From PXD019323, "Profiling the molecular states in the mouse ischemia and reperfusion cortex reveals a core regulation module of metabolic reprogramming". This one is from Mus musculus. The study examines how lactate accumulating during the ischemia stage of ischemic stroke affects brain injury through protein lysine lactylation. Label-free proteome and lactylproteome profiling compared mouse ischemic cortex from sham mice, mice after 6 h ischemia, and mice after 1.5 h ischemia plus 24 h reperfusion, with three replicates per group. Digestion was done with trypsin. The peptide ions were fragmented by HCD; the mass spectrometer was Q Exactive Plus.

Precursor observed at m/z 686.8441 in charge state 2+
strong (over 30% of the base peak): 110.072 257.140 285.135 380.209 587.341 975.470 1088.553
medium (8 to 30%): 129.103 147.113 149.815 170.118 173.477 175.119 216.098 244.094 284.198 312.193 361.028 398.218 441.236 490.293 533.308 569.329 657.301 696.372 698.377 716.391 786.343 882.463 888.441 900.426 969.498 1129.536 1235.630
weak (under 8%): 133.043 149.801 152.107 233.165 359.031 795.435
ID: HFISGDEPK(hib)EK (favoured)
Neutral mass: 1371.674 Da
Fragment ions: immonium H = 110.072, y1-H2O = 129.103, y1 = 147.113, a2 = 257.140, internal PK(hib)-CO = 284.198, b2 = 285.135, internal PK(hib) = 312.193, b3-H2O = 380.209, b3 = 398.218, internal EPK(hib) = 441.236, y3 = 490.293, y4-H2O = 569.329, y4 = 587.341, b6 = 657.301, y5-H2O = 698.377, y5 = 716.391, b7 = 786.343, y7 = 888.441, y8 = 975.470, y9 = 1088.553, y10 = 1235.630